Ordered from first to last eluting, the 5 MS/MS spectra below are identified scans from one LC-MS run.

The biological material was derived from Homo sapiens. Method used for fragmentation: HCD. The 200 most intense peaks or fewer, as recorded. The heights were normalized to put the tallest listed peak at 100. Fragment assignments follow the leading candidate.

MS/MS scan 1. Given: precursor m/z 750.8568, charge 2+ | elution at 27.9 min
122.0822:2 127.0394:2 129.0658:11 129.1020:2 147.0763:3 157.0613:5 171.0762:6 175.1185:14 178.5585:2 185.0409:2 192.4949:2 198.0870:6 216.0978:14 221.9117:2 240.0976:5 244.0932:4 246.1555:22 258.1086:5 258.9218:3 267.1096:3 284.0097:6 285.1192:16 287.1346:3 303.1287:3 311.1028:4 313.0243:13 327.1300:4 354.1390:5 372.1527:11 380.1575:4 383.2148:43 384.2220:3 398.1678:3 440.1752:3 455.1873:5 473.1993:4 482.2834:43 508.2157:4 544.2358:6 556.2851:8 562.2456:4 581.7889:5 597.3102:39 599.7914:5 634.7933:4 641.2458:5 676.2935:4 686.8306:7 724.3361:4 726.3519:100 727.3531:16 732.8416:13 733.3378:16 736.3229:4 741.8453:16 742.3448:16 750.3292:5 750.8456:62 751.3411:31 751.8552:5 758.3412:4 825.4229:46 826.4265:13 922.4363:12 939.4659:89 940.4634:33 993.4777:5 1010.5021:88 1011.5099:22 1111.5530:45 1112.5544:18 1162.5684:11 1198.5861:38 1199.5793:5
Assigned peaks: y1 +R at 175.1185; y2 +A at 246.1555; y3 +H at 383.2148; y4 +V at 482.2834; y5 +D at 597.3102; y6 +E at 726.3519; y7 +V at 825.4229; y8 +N at 939.4659; y9 +A at 1010.5021; y10 +T at 1111.5530; y10++ at 556.2851; y11 +S at 1198.5861; y11++ at 599.7914; y13++ +SS at 686.8306; b2 +GA at 129.0658; b3 +S at 216.0978; b4 +S at 303.1287; b7 +STA at 562.2456; b8 +N at 676.2935; y8-NH3 at 922.4363; y9-NH3 at 993.4777; y12-NH3++ at 634.7933; b3-H2O at 198.0870; b4-H2O at 285.1192; b5-H2O at 372.1527; b6-H2O at 473.1993; b7-H2O at 544.2358; b9-NH3 at 758.3412; precursor-H2O++ at 741.8453; precursor-NH3++ at 742.3448; internal TAN at 287.1346; y3 isotope at 384.2220; y6 isotope at 727.3531; y7 isotope at 826.4265; y8 isotope at 940.4634; y9 isotope at 1011.5099; y10 isotope at 1112.5544; y11 isotope at 1199.5793
Best match: GASSSTANVEDVHAR
Conf.: 99%
Next best: none close

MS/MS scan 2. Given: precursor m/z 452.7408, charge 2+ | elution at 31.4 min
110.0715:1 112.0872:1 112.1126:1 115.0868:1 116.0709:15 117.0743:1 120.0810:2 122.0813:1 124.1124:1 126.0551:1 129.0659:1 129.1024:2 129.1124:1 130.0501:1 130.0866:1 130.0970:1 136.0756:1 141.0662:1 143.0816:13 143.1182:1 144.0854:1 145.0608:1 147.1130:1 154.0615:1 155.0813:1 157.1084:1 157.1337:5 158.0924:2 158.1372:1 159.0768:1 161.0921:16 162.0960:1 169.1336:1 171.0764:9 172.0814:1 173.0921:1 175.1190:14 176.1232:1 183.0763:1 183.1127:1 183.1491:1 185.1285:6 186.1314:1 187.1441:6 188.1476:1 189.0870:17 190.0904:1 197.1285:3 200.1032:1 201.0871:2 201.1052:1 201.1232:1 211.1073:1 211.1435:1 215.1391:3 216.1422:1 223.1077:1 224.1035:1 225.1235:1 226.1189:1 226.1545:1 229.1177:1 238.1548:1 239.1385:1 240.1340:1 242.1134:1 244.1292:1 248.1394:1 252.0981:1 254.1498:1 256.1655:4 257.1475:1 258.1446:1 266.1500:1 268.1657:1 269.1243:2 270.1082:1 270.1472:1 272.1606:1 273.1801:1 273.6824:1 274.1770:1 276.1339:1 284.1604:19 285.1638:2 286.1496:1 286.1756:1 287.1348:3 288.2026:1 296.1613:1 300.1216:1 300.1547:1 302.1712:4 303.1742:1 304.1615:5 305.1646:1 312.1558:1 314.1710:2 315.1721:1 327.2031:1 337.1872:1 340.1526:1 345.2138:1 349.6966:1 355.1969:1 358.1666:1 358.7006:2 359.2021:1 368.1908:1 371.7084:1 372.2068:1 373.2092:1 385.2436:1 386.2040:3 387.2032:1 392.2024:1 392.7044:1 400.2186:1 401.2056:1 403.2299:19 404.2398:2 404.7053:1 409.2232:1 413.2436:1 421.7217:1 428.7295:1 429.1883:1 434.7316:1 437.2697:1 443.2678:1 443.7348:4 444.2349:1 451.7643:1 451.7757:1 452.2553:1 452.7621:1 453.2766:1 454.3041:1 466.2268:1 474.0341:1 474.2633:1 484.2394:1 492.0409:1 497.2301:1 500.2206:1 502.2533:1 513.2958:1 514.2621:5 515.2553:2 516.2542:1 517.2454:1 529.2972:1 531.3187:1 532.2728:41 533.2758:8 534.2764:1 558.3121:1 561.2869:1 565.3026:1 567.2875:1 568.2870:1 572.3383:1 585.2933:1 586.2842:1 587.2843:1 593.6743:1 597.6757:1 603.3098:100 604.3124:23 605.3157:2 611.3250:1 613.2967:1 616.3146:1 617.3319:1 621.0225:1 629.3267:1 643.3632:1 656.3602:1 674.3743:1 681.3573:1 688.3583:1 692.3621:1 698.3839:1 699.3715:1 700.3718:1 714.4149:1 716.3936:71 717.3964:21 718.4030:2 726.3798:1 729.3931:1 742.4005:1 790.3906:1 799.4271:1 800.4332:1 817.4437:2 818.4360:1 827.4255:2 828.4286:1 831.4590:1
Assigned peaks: y1 +R at 175.1190; y2 +E at 304.1615; y3 +V at 403.2299; y4 +E at 532.2728; y5 +A at 603.3098; y6 +L at 716.3936; y6++ at 358.7006; y7 +T at 817.4437; y7++ at 409.2232; b2 +ST at 189.0870; b3 +L at 302.1712; b4 +A at 373.2092; b5 +E at 502.2533; y1-H2O at 157.1084; y1-NH3 at 158.0924; y2-H2O at 286.1496; y2-NH3 at 287.1348; y3-NH3 at 386.2040; y4-H2O at 514.2621; y5-H2O at 585.2933; y5-NH3 at 586.2842; y6-H2O at 698.3839; y6-NH3 at 699.3715; y6-H2O++ at 349.6966; y7-H2O at 799.4271; y7-H2O++ at 400.2186; b2-H2O at 171.0764; b3-H2O at 284.1604; b4-H2O at 355.1969; b5-H2O at 484.2394; a2 at 161.0921; a3 at 274.1770; a4 at 345.2138; precursor-H2O++ at 443.7348; internal LA-CO at 157.1337; internal AE-CO at 173.0921; internal AE-H2O at 183.0763; internal LA at 185.1285; internal TL-CO at 187.1441; internal TL-H2O at 197.1285; internal AE at 201.0871; internal EV-CO at 201.1232; internal EV-H2O at 211.1073; internal TL at 215.1391; internal EV at 229.1177; internal TLA-H2O at 268.1657; internal TLA at 286.1756; internal LAE-H2O at 296.1613; internal AEV at 300.1547; internal LAE at 314.1710; R-NH3 immonium at 112.0872; R immonium at 129.1124; internal LA-CO isotope at 158.1372; a2 isotope at 162.0960; b2-H2O isotope at 172.0814; y1 isotope at 176.1232; internal LA isotope at 186.1314; internal TL-CO isotope at 188.1476; b2 isotope at 190.0904; internal TL isotope at 216.1422; b3-H2O isotope at 285.1638; b3 isotope at 303.1742; y2 isotope at 305.1646; internal LAE isotope at 315.1721; y6++ isotope at 359.2021; precursor-H2O++ isotope at 444.2349; y4 isotope at 533.2758; y4 2nd isotope at 534.2764; y5-NH3 isotope at 587.2843; y5 isotope at 604.3124; y5 2nd isotope at 605.3157; y6-NH3 isotope at 700.3718; y6 isotope at 717.3964; y6 2nd isotope at 718.4030; y7-H2O isotope at 800.4332
Best match: STLAEVER
Conf.: 99%
Next best: none close

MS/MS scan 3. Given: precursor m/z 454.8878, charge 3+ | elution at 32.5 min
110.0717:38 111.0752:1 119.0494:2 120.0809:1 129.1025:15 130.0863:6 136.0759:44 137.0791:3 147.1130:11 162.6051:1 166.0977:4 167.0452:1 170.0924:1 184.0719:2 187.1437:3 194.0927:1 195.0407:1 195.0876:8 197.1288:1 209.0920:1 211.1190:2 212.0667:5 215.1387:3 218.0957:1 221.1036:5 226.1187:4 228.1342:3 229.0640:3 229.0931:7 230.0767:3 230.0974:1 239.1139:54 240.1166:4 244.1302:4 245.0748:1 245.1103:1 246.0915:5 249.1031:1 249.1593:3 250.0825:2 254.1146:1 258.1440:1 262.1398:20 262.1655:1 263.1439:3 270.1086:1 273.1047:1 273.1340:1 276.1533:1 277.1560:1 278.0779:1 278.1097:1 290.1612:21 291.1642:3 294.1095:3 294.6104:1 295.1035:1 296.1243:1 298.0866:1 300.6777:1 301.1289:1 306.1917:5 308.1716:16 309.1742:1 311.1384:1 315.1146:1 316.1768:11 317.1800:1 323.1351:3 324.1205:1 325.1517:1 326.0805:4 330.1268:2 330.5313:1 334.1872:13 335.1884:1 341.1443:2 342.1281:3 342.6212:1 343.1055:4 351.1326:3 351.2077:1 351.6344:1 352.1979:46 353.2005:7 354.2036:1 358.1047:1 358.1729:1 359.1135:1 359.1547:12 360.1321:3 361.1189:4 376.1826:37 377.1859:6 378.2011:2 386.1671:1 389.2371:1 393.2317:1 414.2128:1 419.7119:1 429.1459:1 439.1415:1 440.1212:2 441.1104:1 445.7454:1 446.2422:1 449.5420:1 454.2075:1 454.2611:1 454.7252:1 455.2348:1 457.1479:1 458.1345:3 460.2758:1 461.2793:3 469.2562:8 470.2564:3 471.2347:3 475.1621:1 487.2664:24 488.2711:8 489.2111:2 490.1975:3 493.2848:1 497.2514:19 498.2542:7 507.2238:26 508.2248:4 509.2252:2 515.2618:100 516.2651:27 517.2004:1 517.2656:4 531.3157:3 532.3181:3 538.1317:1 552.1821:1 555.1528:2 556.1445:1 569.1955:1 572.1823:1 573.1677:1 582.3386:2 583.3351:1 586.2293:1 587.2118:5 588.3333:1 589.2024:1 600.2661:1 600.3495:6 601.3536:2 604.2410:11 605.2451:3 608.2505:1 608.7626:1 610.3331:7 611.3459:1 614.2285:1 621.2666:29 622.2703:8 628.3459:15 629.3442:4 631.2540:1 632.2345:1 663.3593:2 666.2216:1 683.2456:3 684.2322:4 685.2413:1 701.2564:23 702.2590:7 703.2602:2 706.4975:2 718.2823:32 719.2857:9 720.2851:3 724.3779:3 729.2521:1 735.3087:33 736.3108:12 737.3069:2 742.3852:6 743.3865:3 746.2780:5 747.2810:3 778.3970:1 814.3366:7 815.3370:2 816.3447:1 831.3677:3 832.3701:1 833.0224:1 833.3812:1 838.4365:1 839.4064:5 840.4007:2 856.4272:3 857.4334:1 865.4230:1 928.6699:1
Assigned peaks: y1 +K at 147.1130; y2 +D at 262.1398; y3 +N at 376.1826; y4 +M at 507.2238; y4++ at 254.1146; y5 +N at 621.2666; y5++ at 311.1384; y6 +N at 735.3087; b2 +HT at 239.1139; b3 +I at 352.1979; b4 +Y at 515.2618; b5 +I at 628.3459; b6 +N at 742.3852; b7 +N at 856.4272; y1-H2O at 129.1025; y1-NH3 at 130.0863; y2-H2O at 244.1302; y2-NH3 at 245.1103; y3-H2O at 358.1729; y3-NH3 at 359.1547; y4-H2O at 489.2111; y4-NH3 at 490.1975; y5-NH3 at 604.2410; y6-NH3 at 718.2823; y7-NH3 at 831.3677; b2-H2O at 221.1036; b3-H2O at 334.1872; b4-H2O at 497.2514; b5-H2O at 610.3331; b6-H2O at 724.3779; b7-NH3 at 839.4064; b7-H2O++ at 419.7119; b10-NH3++ at 600.2661; a2 at 211.1190; a4 at 487.2664; a5 at 600.3495; internal TI-CO at 187.1437; internal TI-H2O at 197.1288; internal TI at 215.1387; internal NM-CO at 218.0957; internal IN at 228.1342; internal NN at 229.0931; internal ND at 230.0767; internal NM at 246.0915; internal IY-CO at 249.1593; internal IY at 277.1560; internal NNM at 360.1321; internal MND at 361.1189; internal TIY at 378.2011; internal NMND at 475.1621; H immonium at 110.0717; Y immonium at 136.0759; H immonium isotope at 111.0752; Y immonium isotope at 137.0791; internal NN isotope at 230.0974; b2 isotope at 240.1166; y2 isotope at 263.1439; b3-H2O isotope at 335.1884; b3 isotope at 353.2005; b3 2nd isotope at 354.2036; y3 isotope at 377.1859; a4 isotope at 488.2711; b4-H2O isotope at 498.2542; y4 isotope at 508.2248; y4 2nd isotope at 509.2252; b4 isotope at 516.2651; b4 2nd isotope at 517.2656; a5 isotope at 601.3536; y5-NH3 isotope at 605.2451; y5 isotope at 622.2703; b5 isotope at 629.3442; y6-NH3 isotope at 719.2857; y6-NH3 2nd isotope at 720.2851; y6 isotope at 736.3108; b6 isotope at 743.3865; y7-NH3 isotope at 832.3701; b7 isotope at 857.4334
Best match: HTIYINNMNDK
Conf.: 99%
Next best: none close

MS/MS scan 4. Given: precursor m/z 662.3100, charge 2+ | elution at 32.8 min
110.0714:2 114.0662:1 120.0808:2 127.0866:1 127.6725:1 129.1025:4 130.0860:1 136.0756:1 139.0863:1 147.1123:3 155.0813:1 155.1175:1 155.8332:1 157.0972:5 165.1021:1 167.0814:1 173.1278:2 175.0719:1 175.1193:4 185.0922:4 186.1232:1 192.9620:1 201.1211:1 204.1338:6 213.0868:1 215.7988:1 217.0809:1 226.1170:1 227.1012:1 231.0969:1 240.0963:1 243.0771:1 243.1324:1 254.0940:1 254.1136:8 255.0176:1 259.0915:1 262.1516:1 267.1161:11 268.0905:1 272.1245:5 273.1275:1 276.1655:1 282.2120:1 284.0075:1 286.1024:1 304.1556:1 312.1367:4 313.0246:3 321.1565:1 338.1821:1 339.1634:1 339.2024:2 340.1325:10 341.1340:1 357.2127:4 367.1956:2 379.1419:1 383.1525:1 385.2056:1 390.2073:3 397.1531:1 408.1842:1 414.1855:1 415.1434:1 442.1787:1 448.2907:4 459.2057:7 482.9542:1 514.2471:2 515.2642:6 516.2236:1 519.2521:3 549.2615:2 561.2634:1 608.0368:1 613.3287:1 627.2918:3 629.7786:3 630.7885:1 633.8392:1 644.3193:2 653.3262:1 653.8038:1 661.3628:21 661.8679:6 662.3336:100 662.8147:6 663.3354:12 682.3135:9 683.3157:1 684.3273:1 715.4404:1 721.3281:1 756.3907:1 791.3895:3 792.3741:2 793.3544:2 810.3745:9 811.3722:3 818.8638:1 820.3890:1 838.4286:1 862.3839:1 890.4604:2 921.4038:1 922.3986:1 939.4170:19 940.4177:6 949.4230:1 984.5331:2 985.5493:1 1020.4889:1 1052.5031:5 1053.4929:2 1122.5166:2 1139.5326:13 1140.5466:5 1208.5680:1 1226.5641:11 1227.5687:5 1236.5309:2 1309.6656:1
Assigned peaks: y1 +R at 175.1193; y2 +T at 276.1655; y3 +N at 390.2073; y4 +E at 519.2521; y5 +Y at 682.3135; y6 +Q at 810.3745; y7 +E at 939.4170; y8 +I at 1052.5031; y9 +S at 1139.5326; y10 +S at 1226.5641; b2 +PS at 185.0922; b3 +S at 272.1245; b4 +I at 385.2056; b5 +E at 514.2471; y6-NH3 at 793.3544; y7-H2O at 921.4038; y9-NH3 at 1122.5166; y9-H2O++ at 561.2634; y10-H2O at 1208.5680; b2-H2O at 167.0814; b3-H2O at 254.1136; b4-H2O at 367.1956; a2 at 157.0972; a4 at 357.2127; precursor-NH3++ at 653.8038; internal SI-CO at 173.1278; internal SS at 175.0719; internal SI at 201.1211; internal IE at 243.1324; Y immonium at 136.0756; b3 isotope at 273.1275; y5 isotope at 683.3157; y6 isotope at 811.3722; y7 isotope at 940.4177; y10 isotope at 1227.5687
Best match: PSSIEQYENTR
Conf.: 99%
Next best: none close

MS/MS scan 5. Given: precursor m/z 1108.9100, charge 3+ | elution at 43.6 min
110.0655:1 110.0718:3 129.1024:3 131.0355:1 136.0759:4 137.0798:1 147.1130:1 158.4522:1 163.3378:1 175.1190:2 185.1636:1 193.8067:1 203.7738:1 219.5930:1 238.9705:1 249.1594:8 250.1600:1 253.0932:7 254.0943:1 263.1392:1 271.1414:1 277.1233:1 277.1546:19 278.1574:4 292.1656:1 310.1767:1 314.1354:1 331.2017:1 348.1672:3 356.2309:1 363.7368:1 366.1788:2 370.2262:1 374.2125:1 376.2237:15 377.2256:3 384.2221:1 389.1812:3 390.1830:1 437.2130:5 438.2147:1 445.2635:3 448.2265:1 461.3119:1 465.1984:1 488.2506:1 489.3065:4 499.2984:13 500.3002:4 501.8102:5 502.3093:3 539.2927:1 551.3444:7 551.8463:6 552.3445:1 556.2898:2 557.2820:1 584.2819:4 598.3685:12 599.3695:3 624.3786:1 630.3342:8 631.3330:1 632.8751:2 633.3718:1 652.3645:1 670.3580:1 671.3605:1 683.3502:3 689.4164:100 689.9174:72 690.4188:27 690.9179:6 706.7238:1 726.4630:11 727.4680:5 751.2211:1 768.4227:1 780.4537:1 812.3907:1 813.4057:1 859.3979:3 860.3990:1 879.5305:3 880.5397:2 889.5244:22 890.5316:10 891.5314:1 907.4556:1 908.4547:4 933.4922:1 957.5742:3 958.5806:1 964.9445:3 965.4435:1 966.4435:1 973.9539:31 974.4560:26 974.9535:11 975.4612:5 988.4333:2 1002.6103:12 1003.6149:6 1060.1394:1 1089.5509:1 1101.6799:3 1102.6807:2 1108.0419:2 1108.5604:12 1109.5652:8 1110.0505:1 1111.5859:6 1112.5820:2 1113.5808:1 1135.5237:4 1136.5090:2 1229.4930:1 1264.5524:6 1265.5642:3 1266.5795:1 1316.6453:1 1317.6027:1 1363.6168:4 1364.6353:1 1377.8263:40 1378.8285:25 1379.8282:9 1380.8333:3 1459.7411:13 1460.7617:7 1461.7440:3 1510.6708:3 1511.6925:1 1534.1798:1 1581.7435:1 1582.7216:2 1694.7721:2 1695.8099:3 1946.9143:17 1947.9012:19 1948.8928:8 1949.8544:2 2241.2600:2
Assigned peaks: y1 +R at 175.1190; y4 +GAA at 374.2125; y7 +GQA at 630.3342; y9 +ND at 859.3979; y10 +E at 988.4333; y11 +F at 1135.5237; y12 +E at 1264.5524; y13 +V at 1363.6168; y14 +F at 1510.6708; y15 +A at 1581.7435; y18 +HDI at 1946.9143; y18++ at 973.9539; y6-NH3 at 556.2898; y18-H2O++ at 964.9445; b5-NH3 at 584.2819; b6-NH3 at 683.3502; internal AGAA at 271.1414; internal HDI at 366.1788; internal HDIA at 437.2130; H immonium at 110.0718; internal HDIA isotope at 438.2147; y7 isotope at 631.3330; y9 isotope at 860.3990; y18-H2O++ isotope at 965.4435; y18++ isotope at 974.4560; y18++ 2nd isotope at 974.9535; y18++ 3rd isotope at 975.4612; y12 isotope at 1265.5642; y18 isotope at 1947.9012; y18 2nd isotope at 1948.8928
Best match: [+42.0106]-PGFKEVRLVPGRHDIAFVEFENDGQAGAAR
Conf.: 90%
Next best: none close